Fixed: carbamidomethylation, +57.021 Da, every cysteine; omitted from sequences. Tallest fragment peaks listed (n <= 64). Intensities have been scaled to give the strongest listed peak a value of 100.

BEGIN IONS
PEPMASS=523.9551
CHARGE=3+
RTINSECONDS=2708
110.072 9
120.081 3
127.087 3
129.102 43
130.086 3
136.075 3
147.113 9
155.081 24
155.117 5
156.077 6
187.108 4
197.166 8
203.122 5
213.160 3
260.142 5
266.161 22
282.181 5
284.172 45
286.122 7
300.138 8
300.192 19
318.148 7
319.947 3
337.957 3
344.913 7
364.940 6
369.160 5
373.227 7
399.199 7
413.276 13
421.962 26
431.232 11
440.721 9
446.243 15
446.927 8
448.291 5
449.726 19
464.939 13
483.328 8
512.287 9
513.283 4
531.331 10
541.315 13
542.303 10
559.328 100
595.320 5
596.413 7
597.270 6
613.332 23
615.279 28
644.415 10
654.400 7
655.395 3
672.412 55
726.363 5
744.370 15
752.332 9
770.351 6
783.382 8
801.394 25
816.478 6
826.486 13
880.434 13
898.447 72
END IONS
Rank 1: KMSVIIPGMTLN[+0.9840]HK - secure, 99%
PTMs: deamidation on N12
Formula: C69H120N18O19S2
Monoisotopic mass: 1568.8419 Da
Mass error: +1.0 ppm
Explained intensity: 82%
Backbone bonds with an ion: 11 of 13
From protein: Tubby-related protein 3 (TULP3, O75386)
Position in protein: 320-333
Species: Homo sapiens
What each peak is: 110.072 imm(H), 127.087 int. PG-CO, 129.102 y1-H2O, 130.086 y1-NH3, 147.113 y1, 155.081 int. PG, 187.108 int. SV, 213.160 int. VI, 260.142 b2, 266.161 y2-H2O, 282.181 int. SVI-H2O, 284.172 y2, 286.122 int. PGM, 300.138 int. MSV-H2O, 300.192 int. SVI, 318.148 int. MSV, 399.199 y3, 413.276 int. SVII, 431.232 int. MSVI, 440.721 y8-H2O^2+, 446.243 b4, 449.726 y8^2+, 512.287 y4, 531.331 a5, 541.315 b5-H2O, 542.303 b5-NH3, 559.328 b5, 595.320 y5-H2O, 613.332 y5, 615.279 int. PGMTLN[+0.9840], 644.415 a6, 654.400 b6-H2O, 672.412 b6, 726.363 y6-H2O, 744.370 y6, 783.382 y7-H2O, 801.394 y7, 826.486 b8, 880.434 y8-H2O, 898.447 y8

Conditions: Sample species: Homo sapiens. The proteins were cleaved with trypsin. Fragmentation = HCD.